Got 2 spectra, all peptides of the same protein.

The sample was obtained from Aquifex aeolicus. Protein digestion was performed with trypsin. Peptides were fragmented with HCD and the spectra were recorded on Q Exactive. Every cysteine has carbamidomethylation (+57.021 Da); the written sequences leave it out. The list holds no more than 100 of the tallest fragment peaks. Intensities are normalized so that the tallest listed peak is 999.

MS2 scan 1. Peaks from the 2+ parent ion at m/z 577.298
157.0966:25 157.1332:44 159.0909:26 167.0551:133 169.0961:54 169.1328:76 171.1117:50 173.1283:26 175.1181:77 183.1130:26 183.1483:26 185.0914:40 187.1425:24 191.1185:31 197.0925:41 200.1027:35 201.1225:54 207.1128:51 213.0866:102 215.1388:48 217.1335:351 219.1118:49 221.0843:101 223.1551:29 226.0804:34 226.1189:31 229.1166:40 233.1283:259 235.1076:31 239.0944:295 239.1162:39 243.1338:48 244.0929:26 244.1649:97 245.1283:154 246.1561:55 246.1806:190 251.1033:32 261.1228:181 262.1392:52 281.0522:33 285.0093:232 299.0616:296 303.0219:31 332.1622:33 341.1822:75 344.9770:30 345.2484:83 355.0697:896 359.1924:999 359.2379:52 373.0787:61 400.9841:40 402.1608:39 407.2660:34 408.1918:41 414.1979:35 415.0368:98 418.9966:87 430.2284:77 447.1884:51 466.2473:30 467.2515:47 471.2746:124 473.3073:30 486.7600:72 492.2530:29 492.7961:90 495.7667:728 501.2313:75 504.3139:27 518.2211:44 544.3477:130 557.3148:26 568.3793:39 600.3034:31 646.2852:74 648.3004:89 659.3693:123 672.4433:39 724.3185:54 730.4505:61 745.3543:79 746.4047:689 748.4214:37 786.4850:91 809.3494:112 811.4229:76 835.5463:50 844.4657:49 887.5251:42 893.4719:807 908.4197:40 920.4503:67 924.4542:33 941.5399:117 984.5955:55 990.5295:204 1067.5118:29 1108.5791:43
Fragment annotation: y2 +VK at 246.18 | y3 +V at 345.25 | y4 +Q at 473.31 | y5 +A at 544.35 | y6 +D at 659.37 | y7 +S at 746.40 | y8 +F at 893.47 | y9 +P at 990.53 | y9++ at 495.77 | b2 +YP at 261.12 | b3 +F at 408.19 | b7 at 809.35 | b8 +V at 908.42 | y9-H2O++ at 486.76 | a2 at 233.13 | internal-PFS at 332.16 | internal-SDAQ at 402.16 | internal-DAQV at 414.20 | internal-PFSD at 447.19 | internal-PFSDA at 518.22 | internal-PFSDAQ at 646.29
Best match: YPFSDAQVVK
Confidence: 0.99

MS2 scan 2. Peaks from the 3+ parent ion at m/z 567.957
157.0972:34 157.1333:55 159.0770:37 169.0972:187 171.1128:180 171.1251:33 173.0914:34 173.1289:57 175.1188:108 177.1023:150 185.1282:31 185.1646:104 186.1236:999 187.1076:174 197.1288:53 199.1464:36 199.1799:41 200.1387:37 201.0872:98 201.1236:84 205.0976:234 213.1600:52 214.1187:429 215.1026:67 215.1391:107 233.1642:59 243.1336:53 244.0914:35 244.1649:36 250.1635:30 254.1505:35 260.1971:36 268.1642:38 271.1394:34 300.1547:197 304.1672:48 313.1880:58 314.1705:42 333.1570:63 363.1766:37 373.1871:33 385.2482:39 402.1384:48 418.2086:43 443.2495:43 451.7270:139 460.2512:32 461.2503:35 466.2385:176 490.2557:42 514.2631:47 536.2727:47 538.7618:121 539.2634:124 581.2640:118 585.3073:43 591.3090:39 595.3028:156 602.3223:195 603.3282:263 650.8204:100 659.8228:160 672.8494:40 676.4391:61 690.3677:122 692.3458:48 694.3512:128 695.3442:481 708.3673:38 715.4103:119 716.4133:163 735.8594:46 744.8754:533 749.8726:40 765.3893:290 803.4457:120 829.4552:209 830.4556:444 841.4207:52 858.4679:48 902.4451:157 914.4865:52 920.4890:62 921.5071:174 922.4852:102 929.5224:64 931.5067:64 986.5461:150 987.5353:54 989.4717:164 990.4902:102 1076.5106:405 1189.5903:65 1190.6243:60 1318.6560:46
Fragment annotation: y1 +R at 175.12 | y3 +QY at 466.24 | y4 +D at 581.26 | y5 +L at 694.35 | y6 +A at 765.39 | y7 +H at 902.45 | y7++ at 451.73 | y8 +S at 989.47 | y9 +S at 1076.51 | y9++ at 538.76 | y10 +I at 1189.59 | y10++ at 595.30 | y11 +E at 1318.66 | y11++ at 659.82 | y12++ +A at 695.34 | y13++ +V at 744.88 | b2 +NV at 214.12 | b3 +V at 313.19 | y11-H2O++ at 650.82 | y13-H2O++ at 735.86 | b10-H2O at 990.49 | a2 at 186.12 | internal-AL-CO at 157.13 | internal-VA at 171.11 | internal-AE-CO at 173.09 | internal-IS-CO at 173.13 | internal-AL at 185.13 | internal-AE at 201.09 | internal-IS at 201.12 | internal-EI-CO at 215.14 | internal-EI at 243.13 | internal-DQ at 244.09 | internal-VAE at 300.15 | internal-AEI at 314.17 | y9++ M+1 at 539.26
Best match: NVVAEISSHALDQYR
Confidence: 0.99
Likely co-fragmented peptide: FGVNLNELAR (2+), giving b2 at 205.10 | b3 at 304.17 | b4 at 418.21 | y5 at 602.32 | y6 at 715.41 | y7 at 829.46

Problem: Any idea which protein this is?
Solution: UDP-N-acetylmuramoyl-L-alanyl-D-glutamate--2,6-diaminopimelate ligase (murE, O67631).

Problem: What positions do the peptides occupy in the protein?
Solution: NVVAEISSHALDQYR (171-185), YPFSDAQVVK (461-470).

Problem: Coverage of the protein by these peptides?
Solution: Covered: 25 of 482 residues = 5%.